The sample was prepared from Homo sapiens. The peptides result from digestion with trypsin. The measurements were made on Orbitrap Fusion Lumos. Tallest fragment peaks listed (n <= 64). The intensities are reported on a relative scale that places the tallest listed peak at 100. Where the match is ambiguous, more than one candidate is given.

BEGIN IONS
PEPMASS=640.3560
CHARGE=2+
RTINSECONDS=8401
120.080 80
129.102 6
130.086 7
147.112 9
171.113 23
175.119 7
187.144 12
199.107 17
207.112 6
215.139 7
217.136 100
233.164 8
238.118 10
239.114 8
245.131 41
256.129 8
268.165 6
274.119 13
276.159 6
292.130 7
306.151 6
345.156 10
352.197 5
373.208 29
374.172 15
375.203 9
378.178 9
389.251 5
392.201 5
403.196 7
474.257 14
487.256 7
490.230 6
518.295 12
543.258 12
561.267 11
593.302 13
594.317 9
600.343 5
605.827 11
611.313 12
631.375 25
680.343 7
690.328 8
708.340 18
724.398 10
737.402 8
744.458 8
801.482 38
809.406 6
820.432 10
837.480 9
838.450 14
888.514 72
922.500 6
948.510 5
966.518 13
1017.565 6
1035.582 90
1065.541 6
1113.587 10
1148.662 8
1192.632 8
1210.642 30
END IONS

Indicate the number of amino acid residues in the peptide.
It contains 11 residues.

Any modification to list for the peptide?
Negative.

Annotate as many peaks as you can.
175.119 [y1]; 389.251 [y3]; 518.295 [y4]; 631.375 [y5]; 744.458 [y6]; 801.482 [y7]; 888.514 [y8]; 1035.582 [y9]; 1148.662 [y10]; 245.131 [b2]; 392.201 [b3]; 1017.565 [y9-H2O]; 217.136 [a2]; 171.113 [internal GL]; 187.144 [internal LT-CO]; 215.139 [internal LT]; 274.119 [internal FSG-H2O]; 292.130 [internal FSG]; 120.080 [Imm-F]

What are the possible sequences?
MLFSGLLELTR
Assignment confidence: 0.99

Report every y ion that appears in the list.
y1, y3, y4, y5, y6, y7, y8, y9 and y10.

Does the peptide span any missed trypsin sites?
No site was missed.